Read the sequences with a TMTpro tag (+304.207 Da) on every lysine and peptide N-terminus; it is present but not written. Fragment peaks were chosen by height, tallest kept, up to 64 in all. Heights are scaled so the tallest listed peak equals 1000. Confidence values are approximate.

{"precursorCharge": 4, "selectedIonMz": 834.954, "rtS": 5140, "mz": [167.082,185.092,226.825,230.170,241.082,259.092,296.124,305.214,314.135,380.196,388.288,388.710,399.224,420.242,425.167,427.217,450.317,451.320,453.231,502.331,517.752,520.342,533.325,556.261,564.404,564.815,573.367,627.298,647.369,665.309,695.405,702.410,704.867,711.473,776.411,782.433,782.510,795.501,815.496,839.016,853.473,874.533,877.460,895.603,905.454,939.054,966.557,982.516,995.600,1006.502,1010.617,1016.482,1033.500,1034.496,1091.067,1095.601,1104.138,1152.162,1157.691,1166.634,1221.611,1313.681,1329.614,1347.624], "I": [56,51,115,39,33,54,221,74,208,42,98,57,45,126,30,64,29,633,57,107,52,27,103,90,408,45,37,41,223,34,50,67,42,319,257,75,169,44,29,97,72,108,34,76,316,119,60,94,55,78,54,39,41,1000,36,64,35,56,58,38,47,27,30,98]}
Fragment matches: 451.32 -> y(1); 564.40 -> y(2); 711.47 -> y(3); 782.51 -> y(4); 1010.62 -> y(6); 1157.69 -> y(7); 795.50 -> y(8)++; 839.02 -> y(9)++; 874.53 -> y(10)++; 939.05 -> y(11)++; 995.60 -> y(12)++; 1152.16 -> y(15)++; 420.24 -> b(1); 533.33 -> b(2); 647.37 -> b(3); 776.41 -> b(4); 905.45 -> b(5); 1034.50 -> b(6); 1347.62 -> b(9); 1221.61 -> b(16)++; 1313.68 -> b(18)++; 1016.48 -> b(6)-H2O; 1329.61 -> b(9)-H2O; 877.46 -> a(5); 1006.50 -> a(6); 167.08 -> PS-H2O internal; 185.09 -> PS internal; 241.08 -> EE-H2O internal; 259.09 -> EE internal; 296.12 -> EPS-H2O internal; 314.14 -> EPS internal; 427.22 -> PSEI internal; 502.33 -> SK-H2O internal; 520.34 -> SK internal; 556.26 -> PSEIE internal; 627.30 -> PSEIEA internal; 695.41 -> KFD internal; 782.43 -> SKFD internal; 305.21 -> intact tag
Likeliest peptide: DLNEEEPSEIEASKFDLAFIK
Assignment confidence: 99%
Modified residues: only the fixed ones
Formula: C132[13C]21H241N27[15N]6O48
Theoretical neutral mass: 3335.7958 Da
Matched intensity: 81%
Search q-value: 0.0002
Protein: Succinate--CoA ligase [ADP-forming] subunit beta (sucC, Q6MGW1)
Protein's organism: Bdellovibrio bacteriovorus
Neutral mass: 3335.787 Da

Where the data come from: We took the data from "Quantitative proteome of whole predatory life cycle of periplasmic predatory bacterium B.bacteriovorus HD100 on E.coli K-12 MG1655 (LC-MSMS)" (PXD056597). Sample origin: Bdellovibrio bacteriovorus HD100. Sample details: strain: HD100 and K-12 MG1655; material: cell pellet; genotype: wild type; medium: Ca/HEPES buffer. Protease: trypsin. Instrument of acquisition: Orbitrap Fusion Lumos.